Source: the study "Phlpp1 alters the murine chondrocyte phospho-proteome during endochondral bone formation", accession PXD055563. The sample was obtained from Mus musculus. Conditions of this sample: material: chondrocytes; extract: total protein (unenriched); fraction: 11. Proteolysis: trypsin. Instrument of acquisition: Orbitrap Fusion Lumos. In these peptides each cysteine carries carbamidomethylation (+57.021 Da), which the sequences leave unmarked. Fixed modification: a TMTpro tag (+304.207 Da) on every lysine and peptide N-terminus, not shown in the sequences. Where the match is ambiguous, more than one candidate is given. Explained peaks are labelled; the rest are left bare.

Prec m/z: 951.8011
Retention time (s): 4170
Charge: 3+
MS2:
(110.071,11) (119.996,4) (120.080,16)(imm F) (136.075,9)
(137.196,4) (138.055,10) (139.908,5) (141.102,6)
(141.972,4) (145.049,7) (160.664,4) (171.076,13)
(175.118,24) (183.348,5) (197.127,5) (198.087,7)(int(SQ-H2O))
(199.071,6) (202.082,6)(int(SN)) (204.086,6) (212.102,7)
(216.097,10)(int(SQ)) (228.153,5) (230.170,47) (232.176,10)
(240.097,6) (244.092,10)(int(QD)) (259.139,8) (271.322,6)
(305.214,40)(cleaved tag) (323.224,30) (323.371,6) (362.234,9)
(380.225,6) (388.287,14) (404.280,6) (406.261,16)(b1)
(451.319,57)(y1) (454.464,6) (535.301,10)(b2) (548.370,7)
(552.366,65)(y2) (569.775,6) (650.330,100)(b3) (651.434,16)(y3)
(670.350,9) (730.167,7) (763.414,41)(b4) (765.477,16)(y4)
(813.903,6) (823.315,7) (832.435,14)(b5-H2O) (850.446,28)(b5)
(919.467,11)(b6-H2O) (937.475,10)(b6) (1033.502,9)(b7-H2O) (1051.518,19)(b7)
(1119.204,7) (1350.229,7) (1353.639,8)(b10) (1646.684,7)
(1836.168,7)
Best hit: TEDISSNSSQQDTDFENVTK (99%)
Modified residues: only the fixed ones; Chemical formula: C106[13C]14H191N27[15N]4O48; Calculated mass: 2852.3809 Da; Precursor mass error: +0.2 ppm; Bonds covered: 12 of 19; Source protein: Biorientation of chromosomes in cell division protein 1-like 1 (Bod1l, E9Q6J5); Neutral mass: 2852.381 Da